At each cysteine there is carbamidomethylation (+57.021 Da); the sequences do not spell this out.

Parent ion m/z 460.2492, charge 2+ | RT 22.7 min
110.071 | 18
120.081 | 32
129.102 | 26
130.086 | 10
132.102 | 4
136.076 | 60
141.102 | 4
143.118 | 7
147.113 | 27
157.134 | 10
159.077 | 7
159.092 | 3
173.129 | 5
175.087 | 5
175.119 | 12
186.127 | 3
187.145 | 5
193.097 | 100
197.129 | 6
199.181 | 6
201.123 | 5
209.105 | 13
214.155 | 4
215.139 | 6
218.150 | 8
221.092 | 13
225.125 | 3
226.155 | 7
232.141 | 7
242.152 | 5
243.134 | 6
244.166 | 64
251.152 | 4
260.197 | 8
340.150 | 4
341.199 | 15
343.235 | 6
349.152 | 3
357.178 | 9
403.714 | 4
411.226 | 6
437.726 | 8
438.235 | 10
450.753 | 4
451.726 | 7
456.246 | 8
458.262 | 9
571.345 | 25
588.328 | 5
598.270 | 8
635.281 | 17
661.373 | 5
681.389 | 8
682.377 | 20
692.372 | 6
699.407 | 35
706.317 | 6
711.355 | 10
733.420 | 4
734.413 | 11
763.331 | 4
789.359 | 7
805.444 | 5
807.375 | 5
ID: GYQLDVPK
How sure: confident, 99%
Other possibilities: -
Mods: none; Formula: C42H66N10O13; Precursor mass error: +3.0 ppm; Matched intensity: 59%; Backbone bonds with an ion: 6 of 7; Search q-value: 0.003; Measured neutral mass: 918.484 Da
Fragment assignments: 129.102 y_1-H2O, 130.086 y_1-NH3, 136.076 immonium Y, 147.113 y_1, 193.097 a_2, 197.129 int VP, 214.155 int QL-CO, 221.092 b_2, 226.155 y_2-H2O, 242.152 int QL, 244.166 y_2, 341.199 y_6-H2O++, 343.235 y_3, 349.152 b_3, 357.178 int QLD, 456.246 int QLDV, 458.262 y_4, 571.345 y_5, 681.389 y_6-H2O, 682.377 y_6-NH3, 699.407 y_6

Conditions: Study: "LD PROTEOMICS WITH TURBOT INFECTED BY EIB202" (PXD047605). The sample derives from Scophthalmus maximus. Sample conditions: material: liver lipid droplets; time: 48 hours post-injection; treatment: PBS injection (control). Enzyme: trypsin. The measurements used Q Exactive HF as the mass spectrometer and HCD for fragmentation.